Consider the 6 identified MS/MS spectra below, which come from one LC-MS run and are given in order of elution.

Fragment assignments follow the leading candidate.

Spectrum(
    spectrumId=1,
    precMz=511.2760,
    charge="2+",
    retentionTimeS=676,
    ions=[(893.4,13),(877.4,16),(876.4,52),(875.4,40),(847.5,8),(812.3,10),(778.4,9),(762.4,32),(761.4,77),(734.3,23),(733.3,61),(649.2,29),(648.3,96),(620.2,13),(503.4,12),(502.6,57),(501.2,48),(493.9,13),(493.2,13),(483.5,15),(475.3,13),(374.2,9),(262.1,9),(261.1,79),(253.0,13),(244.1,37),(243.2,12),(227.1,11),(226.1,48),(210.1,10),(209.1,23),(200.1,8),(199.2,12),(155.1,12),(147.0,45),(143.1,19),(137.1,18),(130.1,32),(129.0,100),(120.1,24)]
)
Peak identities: 129.0 -> a1 or y1-H2O; 648.3 -> b5; 261.1 -> y2; 761.4 -> b6; 502.6 -> precursor-H2O++; 501.2 -> b4; 147.0 -> y1; 875.4 -> b7; 244.1 -> y2-NH3; 762.4 -> b6 M+1; 649.2 -> b5 M+1; 120.1 -> F immonium; 243.2 -> a2 or y2-H2O; 374.2 -> y3; 847.5 -> y7-H2O or a7
Sequence: RNTEFINK (prob. 99%)

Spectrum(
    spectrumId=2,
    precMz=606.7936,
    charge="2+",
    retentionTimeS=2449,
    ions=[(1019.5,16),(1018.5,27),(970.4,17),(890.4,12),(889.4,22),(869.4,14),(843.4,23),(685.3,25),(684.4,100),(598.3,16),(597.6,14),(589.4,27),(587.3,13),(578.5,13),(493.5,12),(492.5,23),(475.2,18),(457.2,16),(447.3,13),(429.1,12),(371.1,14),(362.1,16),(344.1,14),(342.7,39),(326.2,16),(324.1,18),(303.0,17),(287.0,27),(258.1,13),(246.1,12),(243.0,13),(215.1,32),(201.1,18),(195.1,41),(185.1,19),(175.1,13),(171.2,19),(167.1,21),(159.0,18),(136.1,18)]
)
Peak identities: 195.1 -> b2; 1018.5 -> y8; 889.4 -> y7; 167.1 -> a2; 136.1 -> Y immonium; 324.1 -> b3; 1019.5 -> y8 M+1; 598.3 -> y4; 175.1 -> y1; 587.3 -> a6; 578.5 -> y9++; 890.4 -> y7 M+1
Sequence: GHESFGYIFR (prob. 99%)

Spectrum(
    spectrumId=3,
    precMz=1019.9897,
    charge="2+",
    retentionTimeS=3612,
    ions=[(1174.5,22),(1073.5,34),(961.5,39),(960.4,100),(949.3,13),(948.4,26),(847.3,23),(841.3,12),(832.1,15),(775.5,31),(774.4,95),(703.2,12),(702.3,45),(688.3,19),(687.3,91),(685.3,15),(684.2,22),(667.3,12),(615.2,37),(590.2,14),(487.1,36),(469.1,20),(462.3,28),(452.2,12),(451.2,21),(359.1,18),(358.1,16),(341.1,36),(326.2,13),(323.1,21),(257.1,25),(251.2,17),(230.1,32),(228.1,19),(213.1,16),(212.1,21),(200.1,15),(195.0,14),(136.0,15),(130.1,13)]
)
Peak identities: 960.4 -> y8; 774.4 -> y7; 687.3 -> y6; 702.3 -> b6; 961.5 -> y8 M+1; 615.2 -> b5; 341.1 -> b3-H2O; 487.1 -> b4; 1073.5 -> y9; 775.5 -> y7 M+1; 462.3 -> y4; 948.4 -> b8-H2O; 847.3 -> b7-H2O; 1174.5 -> y10; 684.2 -> b6-H2O; 469.1 -> b4-H2O; 688.3 -> y6 M+1; 228.1 -> y2-H2O; 359.1 -> b3; 832.1 -> y14-H2O++; 136.0 -> Y immonium; 590.2 -> y5; 130.1 -> b1; 703.2 -> b6 M+1; 841.3 -> y14++
Sequence: (+42.01)-STQQQSYTIWSPQDTVK (prob. 99%)

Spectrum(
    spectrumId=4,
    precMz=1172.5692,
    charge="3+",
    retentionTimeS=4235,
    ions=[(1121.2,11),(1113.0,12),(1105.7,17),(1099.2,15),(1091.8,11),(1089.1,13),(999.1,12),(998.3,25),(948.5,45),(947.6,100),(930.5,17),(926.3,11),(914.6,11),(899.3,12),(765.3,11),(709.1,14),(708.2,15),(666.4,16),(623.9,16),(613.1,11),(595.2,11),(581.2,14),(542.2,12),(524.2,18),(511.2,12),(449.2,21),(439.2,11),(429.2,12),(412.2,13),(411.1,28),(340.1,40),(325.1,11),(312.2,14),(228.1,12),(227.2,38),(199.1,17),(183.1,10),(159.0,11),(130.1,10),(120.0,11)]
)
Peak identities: 947.6 -> y18++; 411.1 -> b4-H2O; 998.3 -> y19++; 449.2 -> y5; 524.2 -> b5-H2O; 429.2 -> b4; 899.3 -> y17++; 542.2 -> b5; 595.2 -> b6-H2O; 914.6 -> b9; 120.0 -> F immonium; 1121.2 -> y21++; 613.1 -> b6; 765.3 -> b8-H2O; 130.1 -> y1-NH3
Sequence: TTPEIALGMMDDFVTPPDEVKPYSYVAVASGSK (prob. 90%)

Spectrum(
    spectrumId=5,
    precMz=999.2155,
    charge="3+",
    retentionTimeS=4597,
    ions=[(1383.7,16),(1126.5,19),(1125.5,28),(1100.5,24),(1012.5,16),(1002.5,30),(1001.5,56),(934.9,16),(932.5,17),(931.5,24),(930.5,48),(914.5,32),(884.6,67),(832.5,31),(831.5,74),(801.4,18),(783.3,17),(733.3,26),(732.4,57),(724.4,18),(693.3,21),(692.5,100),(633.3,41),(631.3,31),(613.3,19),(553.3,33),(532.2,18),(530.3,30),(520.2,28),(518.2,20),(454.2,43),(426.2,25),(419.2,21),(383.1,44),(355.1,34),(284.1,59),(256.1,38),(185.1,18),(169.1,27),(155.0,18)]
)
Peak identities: 692.5 -> y13++; 831.5 -> y7; 732.4 -> y6; 1001.5 -> y9; 930.5 -> y8; 633.3 -> y5; 914.5 -> b9-H2O; 832.5 -> y7 M+1; 631.3 -> b6; 1002.5 -> y9 M+1; 520.2 -> y4; 733.3 -> y6 M+1; 931.5 -> y8 M+1; 1100.5 -> y10; 419.2 -> b4; 518.2 -> b5; 613.3 -> b6-H2O; 801.4 -> b8-H2O; 155.0 -> b2-H2O; 1383.7 -> y13
Sequence: TAVFVLSTLQQLDPVPGEVAVVVIC(+57.02)NAR (prob. 90%)

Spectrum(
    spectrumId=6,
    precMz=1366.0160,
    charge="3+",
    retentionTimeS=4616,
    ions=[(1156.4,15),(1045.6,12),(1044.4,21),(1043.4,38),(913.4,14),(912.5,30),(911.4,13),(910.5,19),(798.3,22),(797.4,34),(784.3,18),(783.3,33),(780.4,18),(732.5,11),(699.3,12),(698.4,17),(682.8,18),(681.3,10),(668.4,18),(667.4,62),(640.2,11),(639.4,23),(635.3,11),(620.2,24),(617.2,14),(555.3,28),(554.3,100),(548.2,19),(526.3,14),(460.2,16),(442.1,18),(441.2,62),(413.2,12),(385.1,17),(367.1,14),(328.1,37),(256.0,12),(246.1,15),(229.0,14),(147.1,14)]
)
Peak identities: 554.3 -> b5; 441.2 -> b4; 667.4 -> b6; 1043.4 -> y8; 783.3 -> y6; 912.5 -> y7; 555.3 -> b5 M+1; 620.2 -> y5; 639.4 -> a6; 1044.4 -> y8 M+1; 668.4 -> b6 M+1; 442.1 -> b4 M+1; 784.3 -> y6 M+1; 460.2 -> y4; 1156.4 -> y9; 246.1 -> y2; 913.4 -> y7 M+1; 147.1 -> y1; 229.0 -> y2-NH3; 526.3 -> a5; 413.2 -> a4; 732.5 -> b14++
Sequence: IPMVLIPATLSNNVPGTEYSLGSDTALNALMEYC(+57.02)DVVK (prob. 90%)

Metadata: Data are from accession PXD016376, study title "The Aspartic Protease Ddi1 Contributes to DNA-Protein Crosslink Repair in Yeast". The sample analysed here came from Saccharomyces cerevisiae. The study asks whether the conserved aspartic protease Ddi1 helps repair DNA-protein crosslinks in budding yeast. Chromatin from yeast lacking WSS1 and DDI1, complemented with either wild-type DDI1 or the protease-dead ddi1-D220A and treated with hydroxyurea, was compared by SILAC proteomics. Sample details: material: chromatin fraction. Digested with trypsin. Instrument and fragmentation method: Orbitrap Fusion, HCD. Fragment masses are of low resolution, good to about 0.5 m/z.